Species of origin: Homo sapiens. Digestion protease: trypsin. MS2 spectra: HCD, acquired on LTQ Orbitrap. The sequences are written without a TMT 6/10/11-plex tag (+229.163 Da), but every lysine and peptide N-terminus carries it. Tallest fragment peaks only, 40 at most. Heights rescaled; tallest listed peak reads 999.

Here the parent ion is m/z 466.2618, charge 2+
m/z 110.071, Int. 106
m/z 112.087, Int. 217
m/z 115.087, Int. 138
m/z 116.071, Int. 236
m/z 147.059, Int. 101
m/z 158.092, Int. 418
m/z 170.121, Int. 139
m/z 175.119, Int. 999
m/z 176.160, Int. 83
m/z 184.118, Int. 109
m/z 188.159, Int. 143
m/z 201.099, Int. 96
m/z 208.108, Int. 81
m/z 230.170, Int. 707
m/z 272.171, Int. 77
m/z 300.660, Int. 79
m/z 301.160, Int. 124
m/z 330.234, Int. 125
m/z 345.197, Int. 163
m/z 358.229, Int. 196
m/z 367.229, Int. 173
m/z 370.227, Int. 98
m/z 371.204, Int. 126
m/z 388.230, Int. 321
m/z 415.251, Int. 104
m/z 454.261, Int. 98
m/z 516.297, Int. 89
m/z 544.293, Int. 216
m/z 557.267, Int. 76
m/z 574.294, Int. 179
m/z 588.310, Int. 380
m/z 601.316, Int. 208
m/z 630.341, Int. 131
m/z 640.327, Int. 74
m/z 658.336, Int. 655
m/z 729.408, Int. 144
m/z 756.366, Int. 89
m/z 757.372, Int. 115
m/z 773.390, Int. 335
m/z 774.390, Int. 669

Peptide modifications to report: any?
No.

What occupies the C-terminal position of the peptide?
R, that is, arginine.

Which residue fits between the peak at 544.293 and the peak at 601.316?
The gap is 57.023, which matches glycine (G), residue mass 57.021.

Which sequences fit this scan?
#1 QGEGGVR - secure

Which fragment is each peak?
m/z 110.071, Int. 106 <unknown>
m/z 112.087, Int. 217 <immonium R-NH3>
m/z 115.087, Int. 138 <unknown>
m/z 116.071, Int. 236 <unknown>
m/z 147.059, Int. 101 <unknown>
m/z 158.092, Int. 418 <y1-NH3>
m/z 170.121, Int. 139 <unknown>
m/z 175.119, Int. 999 <y1>
m/z 176.160, Int. 83 <unknown>
m/z 184.118, Int. 109 <unknown>
m/z 188.159, Int. 143 <unknown>
m/z 201.099, Int. 96 <unknown>
m/z 208.108, Int. 81 <unknown>
m/z 230.170, Int. 707 <intact tag>
m/z 272.171, Int. 77 <unknown>
m/z 300.660, Int. 79 <unknown>
m/z 301.160, Int. 124 <unknown>
m/z 330.234, Int. 125 <a1>
m/z 345.197, Int. 163 <unknown>
m/z 358.229, Int. 196 <b1>
m/z 367.229, Int. 173 <unknown>
m/z 370.227, Int. 98 <unknown>
m/z 371.204, Int. 126 <y4-NH3>
m/z 388.230, Int. 321 <y4>
m/z 415.251, Int. 104 <b2>
m/z 454.261, Int. 98 <unknown>
m/z 516.297, Int. 89 <a3>
m/z 544.293, Int. 216 <b3>
m/z 557.267, Int. 76 <y6-NH3>
m/z 574.294, Int. 179 <y6>
m/z 588.310, Int. 380 <unknown>
m/z 601.316, Int. 208 <b4>
m/z 630.341, Int. 131 <a5>
m/z 640.327, Int. 74 <b5-H2O>
m/z 658.336, Int. 655 <b5>
m/z 729.408, Int. 144 <unknown>
m/z 756.366, Int. 89 <unknown>
m/z 757.372, Int. 115 <unknown>
m/z 773.390, Int. 335 <unknown>
m/z 774.390, Int. 669 <unknown>

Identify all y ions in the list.
y1, y4 and y6.

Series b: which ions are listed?
b1, b2, b3, b4 and b5.

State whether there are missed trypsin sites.
No.